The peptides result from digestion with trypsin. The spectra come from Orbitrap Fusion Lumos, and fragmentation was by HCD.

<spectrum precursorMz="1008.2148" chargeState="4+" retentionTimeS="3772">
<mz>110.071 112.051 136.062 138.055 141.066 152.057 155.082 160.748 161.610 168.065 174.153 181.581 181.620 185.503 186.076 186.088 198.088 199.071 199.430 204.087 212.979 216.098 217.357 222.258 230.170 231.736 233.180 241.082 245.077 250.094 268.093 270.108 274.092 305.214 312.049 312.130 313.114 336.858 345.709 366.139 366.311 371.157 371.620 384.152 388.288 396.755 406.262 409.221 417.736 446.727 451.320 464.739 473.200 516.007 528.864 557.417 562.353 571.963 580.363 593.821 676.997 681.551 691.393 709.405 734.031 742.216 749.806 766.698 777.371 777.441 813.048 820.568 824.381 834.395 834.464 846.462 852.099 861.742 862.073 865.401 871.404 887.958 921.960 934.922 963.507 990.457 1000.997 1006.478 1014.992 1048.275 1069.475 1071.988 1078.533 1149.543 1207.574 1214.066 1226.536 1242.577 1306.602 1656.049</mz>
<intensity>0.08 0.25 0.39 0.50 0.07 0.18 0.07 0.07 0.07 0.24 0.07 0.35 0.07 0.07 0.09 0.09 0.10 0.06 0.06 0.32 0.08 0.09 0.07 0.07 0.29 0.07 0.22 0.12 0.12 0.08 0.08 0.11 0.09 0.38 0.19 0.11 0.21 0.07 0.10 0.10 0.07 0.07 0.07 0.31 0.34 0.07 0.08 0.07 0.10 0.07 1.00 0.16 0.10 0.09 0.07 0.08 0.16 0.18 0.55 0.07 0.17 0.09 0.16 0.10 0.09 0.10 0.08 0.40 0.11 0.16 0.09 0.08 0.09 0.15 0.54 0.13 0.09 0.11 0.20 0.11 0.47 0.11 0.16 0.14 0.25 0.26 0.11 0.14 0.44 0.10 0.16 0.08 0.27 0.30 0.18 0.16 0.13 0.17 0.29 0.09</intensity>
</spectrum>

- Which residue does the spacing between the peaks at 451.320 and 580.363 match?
  Here the gap is 129.043, a match for glutamate (E) with its residue mass of 129.043.

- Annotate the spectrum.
  m/z 451.320: y1 +K(+304.21)
m/z 580.363: y2 +E
m/z 406.262: b1 +(+304.21)-T
m/z 824.381: b4 +EC(+57.02)E
m/z 571.963: b9^3
m/z 921.960: b10^2 +E
m/z 1014.992: b12^2 +GE
m/z 676.997: b12^3
m/z 1149.543: b15^2 +PGD
m/z 766.698: b15^3
m/z 1214.066: b16^2 +E
m/z 1242.577: b17^2 +G
m/z 1306.602: b18^2 +Q
m/z 871.404: b18^3
m/z 990.457: b21^3 +LED
m/z 562.353: y2-18
m/z 691.393: y3-17
m/z 345.709: y3-18^2
m/z 777.441: y4-98
m/z 834.464: y5-98
m/z 417.736: y5-98^2
m/z 963.507: y6-98
m/z 1078.533: y7-98
m/z 1207.574: y8-98
m/z 1006.478: b12-17^2
m/z 155.082: internal PG
m/z 186.088: internal GQ
m/z 245.077: internal ED
m/z 270.108: internal PGD
m/z 305.214: cleaved tag

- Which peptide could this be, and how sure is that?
  (+304.21)-TEC(+57.02)EGK(+304.21)REDEGEPGDEGQLEDEGS(+79.97)QEK(+304.21) 99%

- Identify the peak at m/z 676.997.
  m/z: 676.997 | Ion: b12^3 | Description: the first 12 residues (TECEGKREDEGE), charge 3+